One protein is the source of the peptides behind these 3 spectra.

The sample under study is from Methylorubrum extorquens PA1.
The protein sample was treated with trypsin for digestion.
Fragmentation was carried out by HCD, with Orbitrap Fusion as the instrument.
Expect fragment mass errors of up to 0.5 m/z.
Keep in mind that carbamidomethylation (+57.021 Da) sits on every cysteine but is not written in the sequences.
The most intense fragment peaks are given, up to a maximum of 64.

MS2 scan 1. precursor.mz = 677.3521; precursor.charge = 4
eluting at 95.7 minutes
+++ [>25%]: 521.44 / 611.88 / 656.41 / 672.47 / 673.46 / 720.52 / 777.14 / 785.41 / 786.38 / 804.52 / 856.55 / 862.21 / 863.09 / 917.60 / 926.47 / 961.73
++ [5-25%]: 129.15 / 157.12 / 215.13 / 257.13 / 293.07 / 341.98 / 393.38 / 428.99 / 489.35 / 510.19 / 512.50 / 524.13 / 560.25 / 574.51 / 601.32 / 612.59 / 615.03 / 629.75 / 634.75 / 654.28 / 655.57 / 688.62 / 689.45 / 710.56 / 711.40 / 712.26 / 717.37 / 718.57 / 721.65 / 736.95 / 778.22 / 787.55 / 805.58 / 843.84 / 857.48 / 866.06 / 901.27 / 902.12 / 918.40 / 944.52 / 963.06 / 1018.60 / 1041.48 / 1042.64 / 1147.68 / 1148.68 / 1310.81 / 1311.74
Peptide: KDDLEALAQGLLEYETLSGDEIRK
Reliability: 0.99
Other contenders: none in contention
Peak identities:
m/z 862.21: y15++
m/z 672.47: b6
m/z 917.60: y8
m/z 777.14: y13++
m/z 720.52: y12++
m/z 785.41: b7
m/z 804.52: y7
m/z 926.47: y16++
m/z 856.55: b8
m/z 521.44: b10++
m/z 786.38: b7 iso1
m/z 673.46: b6 iso1
m/z 961.73: y17++
m/z 1018.60: y9
m/z 1041.48: b10
m/z 428.99: b8++
m/z 574.51: y10++
m/z 1147.68: y10
m/z 129.15: y1-H2O
m/z 601.32: b5
m/z 393.38: b7++
m/z 1148.68: y10 iso1
m/z 1310.81: y11
m/z 805.58: y7 iso1
m/z 634.75: b12++
m/z 717.37: y6
m/z 857.48: b8 iso1
m/z 918.40: y8 iso1
m/z 1311.74: y11 iso1

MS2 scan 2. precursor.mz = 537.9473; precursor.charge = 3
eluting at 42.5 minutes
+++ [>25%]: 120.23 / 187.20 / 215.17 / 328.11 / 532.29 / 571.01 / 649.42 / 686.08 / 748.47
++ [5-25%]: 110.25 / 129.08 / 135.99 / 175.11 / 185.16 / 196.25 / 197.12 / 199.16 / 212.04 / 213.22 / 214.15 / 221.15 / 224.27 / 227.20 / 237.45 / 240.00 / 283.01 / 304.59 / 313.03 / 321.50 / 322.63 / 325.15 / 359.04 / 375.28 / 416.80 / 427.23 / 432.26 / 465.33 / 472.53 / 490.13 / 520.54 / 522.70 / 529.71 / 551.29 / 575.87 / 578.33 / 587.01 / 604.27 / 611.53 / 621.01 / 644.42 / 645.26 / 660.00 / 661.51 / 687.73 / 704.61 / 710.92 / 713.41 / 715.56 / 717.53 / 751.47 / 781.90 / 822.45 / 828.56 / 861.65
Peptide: QIMVPNPDVTGRER
Reliability: 0.99
Other contenders: none in contention
Peak identities:
m/z 571.01: y10++
m/z 686.08: y12++
m/z 532.29: p-H2O+++
m/z 187.20: b3++
m/z 175.11: y1
m/z 214.15: a2
m/z 465.33: y8++
m/z 551.29: b5-H2O
m/z 717.53: y6
m/z 416.80: y7++

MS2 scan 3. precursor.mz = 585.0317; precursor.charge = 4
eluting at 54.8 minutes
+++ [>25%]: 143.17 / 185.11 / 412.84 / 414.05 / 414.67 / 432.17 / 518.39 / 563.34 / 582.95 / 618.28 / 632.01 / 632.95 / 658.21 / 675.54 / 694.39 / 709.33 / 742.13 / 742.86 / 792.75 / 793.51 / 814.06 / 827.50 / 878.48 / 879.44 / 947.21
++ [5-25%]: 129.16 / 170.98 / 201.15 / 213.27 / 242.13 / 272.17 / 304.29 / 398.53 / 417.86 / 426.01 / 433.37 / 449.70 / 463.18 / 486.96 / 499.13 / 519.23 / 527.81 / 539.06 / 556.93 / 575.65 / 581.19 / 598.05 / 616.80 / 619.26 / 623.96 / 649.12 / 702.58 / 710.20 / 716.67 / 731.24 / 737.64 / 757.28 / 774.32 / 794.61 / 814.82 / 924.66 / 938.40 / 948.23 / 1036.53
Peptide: IVTMHEFEDAKDKVMMGAER
Reliability: 0.99
Other contenders: none in contention
Peak identities:
m/z 632.01: y16+++
m/z 185.11: a2
m/z 742.13: y19+++
m/z 694.39: y6
m/z 675.54: y17+++
m/z 814.06: y14++
m/z 947.21: y16++
m/z 432.17: y4
m/z 878.48: y15++
m/z 793.51: y7
m/z 618.28: y11++
m/z 582.95: y10++
m/z 412.84: y11+++
m/z 563.34: y5
m/z 1036.53: y9
m/z 213.27: b2
m/z 304.29: y2

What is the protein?
ATP-dependent zinc metalloprotease FtsH (ftsH, A0A1S1P8X0).

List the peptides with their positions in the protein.
QIMVPNPDVTGRER (320-333), IVTMHEFEDAKDKVMMGAER (383-402), KDDLEALAQGLLEYETLSGDEIRK (572-595).

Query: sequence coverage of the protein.
The coverage comes to 58 of 642 residues, or 9%.